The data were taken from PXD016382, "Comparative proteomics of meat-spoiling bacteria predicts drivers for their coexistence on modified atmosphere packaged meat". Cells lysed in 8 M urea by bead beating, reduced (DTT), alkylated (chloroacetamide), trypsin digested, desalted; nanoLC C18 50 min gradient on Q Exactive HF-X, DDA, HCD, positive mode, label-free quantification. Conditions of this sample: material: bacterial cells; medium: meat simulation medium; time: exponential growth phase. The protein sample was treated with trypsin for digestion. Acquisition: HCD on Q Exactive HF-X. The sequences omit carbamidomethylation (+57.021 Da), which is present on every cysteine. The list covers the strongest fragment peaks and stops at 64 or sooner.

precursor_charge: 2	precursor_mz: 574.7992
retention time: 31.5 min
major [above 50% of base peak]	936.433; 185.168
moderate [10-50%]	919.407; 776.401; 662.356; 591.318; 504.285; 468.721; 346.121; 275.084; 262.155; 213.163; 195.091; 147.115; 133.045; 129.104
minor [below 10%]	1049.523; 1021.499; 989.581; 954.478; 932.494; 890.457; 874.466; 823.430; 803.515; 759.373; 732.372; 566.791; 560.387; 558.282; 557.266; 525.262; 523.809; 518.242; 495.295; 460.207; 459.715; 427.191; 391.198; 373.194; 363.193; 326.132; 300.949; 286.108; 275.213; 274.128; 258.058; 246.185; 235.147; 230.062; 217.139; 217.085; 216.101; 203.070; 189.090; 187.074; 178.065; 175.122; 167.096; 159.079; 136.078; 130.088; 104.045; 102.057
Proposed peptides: {"VICNASLESR": 0.99}
Modifications: only the fixed ones; Molecular formula: C46H81N15O17S; Theoretical neutral mass: 1147.5656 Da; Explained intensity: 72%; Protein match: Multifunctional fusion protein (rph, A0AAW8RBB3); Position in protein: 37-46; Species: Carnobacterium divergens; Measured neutral mass: 1147.584 Da; Order not fixed by the main ion series: none
Annotation:
175.122  y1
262.155  y2
391.198  y3
504.285  y4
591.318  y5
662.356  y6
776.401  y7
936.433  y8
468.721  y8^2+
1049.523  y9
525.262  y9^2+
213.163  b2
373.194  b3
558.282  b5
759.373  y7-NH3
919.407  y8-NH3
459.715  y8-H2O^2+
460.207  y8-NH3^2+
185.168  a2
159.079  int(AS)
189.090  int(ES-CO)
217.085  int(ES)
274.128  int(IC)
275.084  int(CN)
346.121  int(CNA)
102.057  E immonium
133.045  C(cam) immonium